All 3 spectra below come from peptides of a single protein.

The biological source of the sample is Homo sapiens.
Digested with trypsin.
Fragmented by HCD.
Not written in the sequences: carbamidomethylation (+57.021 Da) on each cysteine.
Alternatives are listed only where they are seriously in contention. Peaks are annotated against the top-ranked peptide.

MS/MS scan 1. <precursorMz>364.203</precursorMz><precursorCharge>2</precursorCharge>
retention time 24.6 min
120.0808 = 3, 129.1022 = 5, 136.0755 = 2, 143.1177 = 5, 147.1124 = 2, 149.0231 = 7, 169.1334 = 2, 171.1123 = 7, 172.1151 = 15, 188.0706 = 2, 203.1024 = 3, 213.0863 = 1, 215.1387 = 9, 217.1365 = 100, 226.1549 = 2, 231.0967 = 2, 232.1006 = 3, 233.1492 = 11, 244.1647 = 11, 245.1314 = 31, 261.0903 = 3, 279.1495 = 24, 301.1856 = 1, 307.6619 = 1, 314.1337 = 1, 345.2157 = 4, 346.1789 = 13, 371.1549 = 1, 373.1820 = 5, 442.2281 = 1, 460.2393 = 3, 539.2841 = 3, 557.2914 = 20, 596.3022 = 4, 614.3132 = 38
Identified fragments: 129.1022 y1-18 | 143.1177 a2 | 147.1124 y1 | 171.1123 b2 | 226.1549 y2-18 | 244.1647 y2 | 279.1495 y5^2 | 307.6619 y6^2 | 314.1337 internal PDT | 345.2157 y3 | 371.1549 internal GPDT | 442.2281 y4-18 | 460.2393 y4 | 539.2841 y5-18 | 557.2914 y5 | 596.3022 y6-18 | 614.3132 y6
Leading candidate: LGPDTPK
Confidence: 0.99

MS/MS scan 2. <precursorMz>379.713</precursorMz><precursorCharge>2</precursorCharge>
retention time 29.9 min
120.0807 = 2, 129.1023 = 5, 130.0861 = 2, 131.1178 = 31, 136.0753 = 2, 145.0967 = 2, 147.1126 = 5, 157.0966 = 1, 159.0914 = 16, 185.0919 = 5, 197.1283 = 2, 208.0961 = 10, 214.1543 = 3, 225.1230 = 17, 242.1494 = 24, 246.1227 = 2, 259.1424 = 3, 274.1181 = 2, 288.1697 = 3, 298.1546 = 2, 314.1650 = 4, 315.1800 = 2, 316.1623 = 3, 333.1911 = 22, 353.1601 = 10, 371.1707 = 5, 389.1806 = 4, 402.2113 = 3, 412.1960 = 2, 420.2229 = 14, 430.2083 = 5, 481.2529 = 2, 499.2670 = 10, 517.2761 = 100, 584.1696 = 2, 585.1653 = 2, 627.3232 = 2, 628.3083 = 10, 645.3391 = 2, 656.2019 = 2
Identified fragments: 129.1023 y1-18 | 130.0861 y1-17 | 147.1126 y1 | 157.0966 internal PS-28 | 159.0914 Imm-W | 185.0919 internal PS | 214.1543 a2 | 225.1230 b2-17 | 242.1494 b2 | 246.1227 internal SW-28 | 259.1424 y4^2 | 274.1181 internal SW | 314.1650 y5-18^2 | 315.1800 y2-18 | 316.1623 y2-17 | 333.1911 y2 | 353.1601 internal PSW-18 | 371.1707 internal PSW | 402.2113 y3-18 | 420.2229 y3 | 499.2670 y4-18 | 517.2761 y4 | 627.3232 y5-18 | 628.3083 y5-17 | 645.3391 y5
Leading candidate: LQPSWK
Confidence: 0.99

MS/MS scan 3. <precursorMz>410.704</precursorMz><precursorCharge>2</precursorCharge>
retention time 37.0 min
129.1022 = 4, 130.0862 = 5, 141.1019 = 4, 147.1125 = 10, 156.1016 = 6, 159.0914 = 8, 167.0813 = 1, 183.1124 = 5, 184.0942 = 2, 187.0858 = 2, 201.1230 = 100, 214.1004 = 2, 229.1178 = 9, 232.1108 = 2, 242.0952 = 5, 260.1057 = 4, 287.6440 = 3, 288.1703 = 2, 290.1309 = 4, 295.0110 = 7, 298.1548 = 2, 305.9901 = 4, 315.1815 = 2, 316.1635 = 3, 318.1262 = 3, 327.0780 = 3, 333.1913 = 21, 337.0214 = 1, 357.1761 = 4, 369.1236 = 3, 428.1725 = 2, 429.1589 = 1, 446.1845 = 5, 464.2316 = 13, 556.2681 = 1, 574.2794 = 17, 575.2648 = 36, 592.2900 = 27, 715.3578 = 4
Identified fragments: 129.1022 y1-18 | 130.0862 y1-17 | 147.1125 y1 | 159.0914 Imm-W | 201.1230 a2 | 229.1178 b2 | 232.1108 internal QM-28 | 260.1057 internal QM | 290.1309 internal MW-28 | 315.1815 y2-18 | 316.1635 y2-17 | 318.1262 internal MW | 333.1913 y2 | 357.1761 b3 | 446.1845 internal QMW | 464.2316 y3 | 574.2794 y4-18 | 575.2648 y4-17 | 592.2900 y4
Leading candidate: DIQMWK
Confidence: 0.95

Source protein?
Hamartin (TSC1, Q92574).

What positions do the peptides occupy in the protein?
LQPSWK (99-104), LGPDTPK (543-549), DIQMWK (746-751).

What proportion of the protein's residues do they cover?
The coverage comes to 19 of 1164 residues, or 2%.